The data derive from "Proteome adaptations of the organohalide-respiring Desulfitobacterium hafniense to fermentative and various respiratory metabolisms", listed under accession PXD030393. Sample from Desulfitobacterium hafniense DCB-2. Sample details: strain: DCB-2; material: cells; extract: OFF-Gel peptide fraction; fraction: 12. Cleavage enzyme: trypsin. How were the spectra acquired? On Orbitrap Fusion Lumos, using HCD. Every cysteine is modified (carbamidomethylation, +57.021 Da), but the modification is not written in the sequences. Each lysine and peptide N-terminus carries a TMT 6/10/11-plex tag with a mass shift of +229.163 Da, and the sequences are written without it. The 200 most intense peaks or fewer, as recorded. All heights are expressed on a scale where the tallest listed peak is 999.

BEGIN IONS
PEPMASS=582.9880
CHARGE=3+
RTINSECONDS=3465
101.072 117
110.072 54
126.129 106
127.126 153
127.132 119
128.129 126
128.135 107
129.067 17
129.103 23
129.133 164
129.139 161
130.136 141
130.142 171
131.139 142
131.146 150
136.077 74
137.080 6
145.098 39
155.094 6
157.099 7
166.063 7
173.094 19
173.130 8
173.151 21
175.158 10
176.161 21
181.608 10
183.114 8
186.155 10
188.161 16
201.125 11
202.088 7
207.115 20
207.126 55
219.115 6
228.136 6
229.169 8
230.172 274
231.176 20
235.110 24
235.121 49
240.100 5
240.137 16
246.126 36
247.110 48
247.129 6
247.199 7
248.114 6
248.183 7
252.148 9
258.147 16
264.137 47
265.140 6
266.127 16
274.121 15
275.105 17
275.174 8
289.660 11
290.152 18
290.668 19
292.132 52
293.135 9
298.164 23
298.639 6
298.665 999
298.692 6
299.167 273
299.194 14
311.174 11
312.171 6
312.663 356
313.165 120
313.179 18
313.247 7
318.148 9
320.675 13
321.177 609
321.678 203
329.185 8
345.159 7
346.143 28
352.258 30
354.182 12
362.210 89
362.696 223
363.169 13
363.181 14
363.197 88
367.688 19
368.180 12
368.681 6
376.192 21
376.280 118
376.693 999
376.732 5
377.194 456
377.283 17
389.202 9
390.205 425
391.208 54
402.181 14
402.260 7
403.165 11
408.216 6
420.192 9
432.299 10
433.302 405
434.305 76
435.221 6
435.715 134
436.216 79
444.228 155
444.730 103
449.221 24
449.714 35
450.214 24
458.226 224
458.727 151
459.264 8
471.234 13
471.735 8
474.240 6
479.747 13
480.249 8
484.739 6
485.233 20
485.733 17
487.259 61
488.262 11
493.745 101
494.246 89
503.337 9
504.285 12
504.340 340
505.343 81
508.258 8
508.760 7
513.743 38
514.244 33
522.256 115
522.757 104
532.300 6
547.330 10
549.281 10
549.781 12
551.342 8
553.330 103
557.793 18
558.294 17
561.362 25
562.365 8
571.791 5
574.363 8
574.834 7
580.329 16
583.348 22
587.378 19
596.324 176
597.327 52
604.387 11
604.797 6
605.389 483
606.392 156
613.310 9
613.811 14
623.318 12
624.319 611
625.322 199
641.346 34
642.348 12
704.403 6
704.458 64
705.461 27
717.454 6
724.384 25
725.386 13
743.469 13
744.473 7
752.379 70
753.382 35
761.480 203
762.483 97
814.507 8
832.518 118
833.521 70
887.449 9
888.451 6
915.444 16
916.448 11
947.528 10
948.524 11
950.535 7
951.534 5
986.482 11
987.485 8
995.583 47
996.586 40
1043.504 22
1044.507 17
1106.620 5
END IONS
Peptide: CPHQYAGVTAGK (0.99)
Mods: only the fixed ones | Formula: C71[13C]8H125N19[15N]2O21S | Error: +7.6 ppm | Explained intensity: 71% | Cleavages seen: 11 of 11 | Protein: Radical SAM domain protein (Dhaf_4178, B8FTU4) | Stretches of unproven order: none
Matched peaks:
101.072  immonium Q
110.072  immonium H
126.129  reporter
127.126  reporter
127.132  reporter
128.129  reporter
128.135  reporter
129.067  AG internal
129.103  GV-CO internal
129.133  reporter
129.139  reporter
130.136  reporter
130.142  reporter
131.139  reporter
131.146  reporter
136.077  immonium Y
137.080  immonium Y isotope
145.098  TA-CO internal
157.099  GV internal
173.094  TA internal
173.130  VT-CO internal
183.114  VT-H2O internal
201.125  VT internal
207.115  YA-CO internal
207.126  PH-CO internal
228.136  AGV internal
230.172  tag ion
231.176  tag ion isotope
235.110  YA internal
235.121  PH internal
240.137  GVT-H2O internal
258.147  GVT internal
264.137  QY-CO internal
265.140  QY-CO internal isotope
266.127  HQ internal
292.132  QY internal
293.135  QY internal isotope
312.663  b3 2+
313.165  b3 2+ isotope
329.185  AGVT internal
362.210  a1
363.169  QYA internal
363.181  PHQ internal
367.688  b4-H2O 2+
368.180  b4-NH3 2+
368.681  b4-NH3 2+ isotope
376.280  y1
376.693  b4 2+
377.194  b4 2+ isotope
390.205  b1
391.208  b1 isotope
420.192  QYAG internal
433.302  y2
434.305  y2 isotope
449.221  b5-H2O 2+
449.714  b5-NH3 2+
450.214  b5-NH3 2+ isotope
458.226  b5 2+
458.727  b5 2+ isotope
459.264  a2
484.739  b6-H2O 2+
485.233  b6-NH3 2+
485.733  b6-NH3 2+ isotope
487.259  b2
488.262  b2 isotope
493.745  b6 2+
494.246  b6 2+ isotope
504.340  y3
505.343  y3 isotope
513.743  b7-NH3 2+
514.244  b7-NH3 2+ isotope
522.256  b7 2+
522.757  b7 2+ isotope
571.791  b8 2+
587.378  y4-H2O
596.324  a3
597.327  a3 isotope
605.389  y4
606.392  y4 isotope
613.310  b9-H2O 2+
613.811  b9-H2O 2+ isotope
624.319  b3
625.322  b3 isotope
704.458  y5
705.461  y5 isotope
724.384  a4
725.386  a4 isotope
743.469  y6-H2O
744.473  y6-H2O isotope
752.379  b4
753.382  b4 isotope
761.480  y6
762.483  y6 isotope
814.507  y7-H2O
832.518  y7
833.521  y7 isotope
887.449  a5
888.451  a5 isotope
915.444  b5
916.448  b5 isotope
986.482  b6
987.485  b6 isotope
995.583  y8
996.586  y8 isotope
1043.504  b7
1044.507  b7 isotope
1106.620  y9-NH3